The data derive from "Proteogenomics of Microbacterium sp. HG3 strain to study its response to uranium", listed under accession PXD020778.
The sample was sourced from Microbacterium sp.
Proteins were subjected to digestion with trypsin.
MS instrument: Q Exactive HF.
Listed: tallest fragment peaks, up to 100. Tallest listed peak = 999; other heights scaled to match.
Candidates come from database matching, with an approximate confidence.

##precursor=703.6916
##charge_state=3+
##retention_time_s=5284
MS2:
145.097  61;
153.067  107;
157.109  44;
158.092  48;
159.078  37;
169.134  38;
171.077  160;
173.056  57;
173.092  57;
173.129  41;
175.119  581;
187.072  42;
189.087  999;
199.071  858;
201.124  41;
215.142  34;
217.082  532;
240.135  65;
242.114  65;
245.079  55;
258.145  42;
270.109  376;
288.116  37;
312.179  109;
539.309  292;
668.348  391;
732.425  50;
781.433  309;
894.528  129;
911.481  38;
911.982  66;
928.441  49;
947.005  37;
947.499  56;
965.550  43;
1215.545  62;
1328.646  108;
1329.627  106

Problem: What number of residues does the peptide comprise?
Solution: It contains 18 residues.

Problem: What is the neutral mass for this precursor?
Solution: It comes to 2108.053 Da, via (m/z − 1.00728) × 3.

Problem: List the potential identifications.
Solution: {"DTADEDLLRDALLENLHR": "99%"}

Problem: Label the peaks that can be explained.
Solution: internal TA-CO 145.10, y1-H2O 157.11, y1-NH3 158.09, internal AD-CO 159.08, internal TA 173.09, y1 175.12, internal AD 187.07, a2 189.09, b2-H2O 199.07, b2 217.08, internal DE 245.08, b3-H2O 270.11, b3 288.12, y2 312.18, y4 539.31, y5 668.35, y6 781.43, y7 894.53, y15^2 911.48, y15^2 M+1 911.98, y16^2 947.01, y16^2 M+1 947.50, y8 965.55, b11 1215.55, b12 1328.65

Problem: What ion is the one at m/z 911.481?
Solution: m/z 911.481 is identified as y15^2, representing the last 15 residues (DEDLLRDALLENLHR), charge 2+.

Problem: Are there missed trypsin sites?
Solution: The missed-cleavage count is 1, with no cut after R9.

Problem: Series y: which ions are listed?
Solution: y1, y2, y4, y5, y6, y7, y8, y15 and y16.

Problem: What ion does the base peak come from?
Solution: Peak at m/z 189.087, assigned a2: the first 2 residues (DT), charge 1+, minus CO.